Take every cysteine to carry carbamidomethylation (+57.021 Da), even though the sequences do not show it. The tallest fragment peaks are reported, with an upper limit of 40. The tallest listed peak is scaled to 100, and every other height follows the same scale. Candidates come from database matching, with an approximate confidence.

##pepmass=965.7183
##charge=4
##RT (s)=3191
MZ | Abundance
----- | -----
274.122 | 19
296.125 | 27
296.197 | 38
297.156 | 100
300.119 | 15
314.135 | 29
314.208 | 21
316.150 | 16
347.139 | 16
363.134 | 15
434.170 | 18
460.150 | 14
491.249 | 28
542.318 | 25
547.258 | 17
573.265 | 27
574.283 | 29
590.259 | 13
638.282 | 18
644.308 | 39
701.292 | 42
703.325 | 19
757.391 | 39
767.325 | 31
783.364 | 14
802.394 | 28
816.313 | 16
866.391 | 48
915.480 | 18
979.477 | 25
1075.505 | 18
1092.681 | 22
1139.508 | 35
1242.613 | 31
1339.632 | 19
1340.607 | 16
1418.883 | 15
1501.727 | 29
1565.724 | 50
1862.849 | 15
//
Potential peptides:
  IISLDPSDCLQPLSM[Oxidation]QALPAQPESLCIVEM[Oxidation]GGTEK	0.90
Explained intensity: 79% | Bonds covered: 10 of 34 | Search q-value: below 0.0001 | Source protein: Splicing factor 3B subunit 3 (SF3B3, Q15393) | Position in protein: 616-650 | Species: Homo sapiens | Precursor neutral mass: 3858.844 Da
Peak assignments:
- 296.125: PES-H2O internal
- 296.197: b3-H2O
- 297.156: PAQ internal
- 300.119: DPS internal
- 314.135: PES internal
- 314.208: b3
- 316.150: SLD internal
- 347.139: M[Oxidation]QA internal
- 363.134: SM[Oxidation]Q internal
- 434.170: SM[Oxidation]QA internal
- 460.150: PSDC internal
- 491.249: y5
- 542.318: b5
- 574.283: y6-CH4SO
- 638.282: y6
- 644.308: PLSM[Oxidation]QA internal
- 701.292: PSDCLQ internal
- 703.325: y7-CH4SO
- 767.325: y7
- 783.364: y14(2+)
- 802.394: y8-CH4SO
- 866.391: y8
- 915.480: y9-CH4SO
- 979.477: y9
- 1075.505: y10-CH4SO
- 1139.508: y10
- 1242.613: b11
- 1501.727: y14-CH4SO
- 1565.724: y14

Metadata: Origin (species): Homo sapiens. Sample conditions: strain: Flp-In T-REx HEK293; material: cell lysate; genotype: stable expression of EGFP-CALCOCO1; treatment: bait: EGFP-CALCOCO1; extract: GFP immunoprecipitate. enzyme=trypsin. Instrument and fragmentation method: Q Exactive, HCD.